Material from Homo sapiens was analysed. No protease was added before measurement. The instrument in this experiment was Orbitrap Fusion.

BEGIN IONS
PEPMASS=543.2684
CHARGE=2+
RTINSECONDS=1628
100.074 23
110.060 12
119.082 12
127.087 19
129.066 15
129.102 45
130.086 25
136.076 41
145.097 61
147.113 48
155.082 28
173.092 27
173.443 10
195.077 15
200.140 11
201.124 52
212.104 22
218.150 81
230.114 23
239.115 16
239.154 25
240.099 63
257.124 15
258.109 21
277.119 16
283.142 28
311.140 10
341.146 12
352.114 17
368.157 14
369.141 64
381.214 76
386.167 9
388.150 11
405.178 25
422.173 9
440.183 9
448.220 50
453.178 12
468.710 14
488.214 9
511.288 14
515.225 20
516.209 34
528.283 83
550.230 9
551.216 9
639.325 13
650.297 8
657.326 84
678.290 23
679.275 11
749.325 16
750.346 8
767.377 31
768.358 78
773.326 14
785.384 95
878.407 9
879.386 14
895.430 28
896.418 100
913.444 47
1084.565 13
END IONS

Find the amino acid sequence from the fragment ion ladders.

The precursor ion at m/z 543.2684 carries charge 2+, so its neutral mass is 1084.522 Da.

Beginning at water plus a proton (19.018), read the y ions from the C-terminus:
y1 147.113: +128.095 = K
y2 218.150: +71.037 = A
y3 381.214: +163.064 = Y
y4 528.283: +147.069 = F
y5 657.326: +129.043 = E
y6 785.384: +128.058 = Q
y7 913.444: +128.060 = Q
What is left from the last y ion to MH+: 172.09 = possibly A + T (order not shown)

Result: <172.09>QQEFYAK, incomplete where a mass is shown.

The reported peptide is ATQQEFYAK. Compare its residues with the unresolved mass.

Gap 172.09 -> AT (172.085)
Its calculated mass is 1084.519 Da, and the precursor gives 1084.522.

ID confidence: high, 99%
Interpreted peaks: {"896.418": "y7-NH3", "785.384": "y6", "657.326": "y5", "528.283": "y4", "218.150": "y2", "768.358": "y6-NH3", "381.214": "y3", "240.099": "internal-QE-H2O", "145.097": "a2", "201.124": "y2-NH3", "448.220": "y7-H2O²⁺", "147.113": "y1", "913.444": "y7", "129.102": "y1-H2O", "136.076": "Y immonium", "767.377": "y6-H2O", "895.430": "y7-H2O", "283.142": "b3-H2O", "155.082": "b2-H2O", "173.092": "b2", "405.178": "internal-QEF", "130.086": "y1-NH3", "230.114": "internal-TQ", "212.104": "internal-TQ-H2O", "258.109": "internal-QE", "277.119": "internal-EF", "257.124": "internal-QQ", "368.157": "internal-QQE-H2O", "200.140": "y2-H2O", "311.140": "internal-FY", "440.183": "internal-EFY", "422.173": "internal-EFY-H2O", "386.167": "internal-QQE"}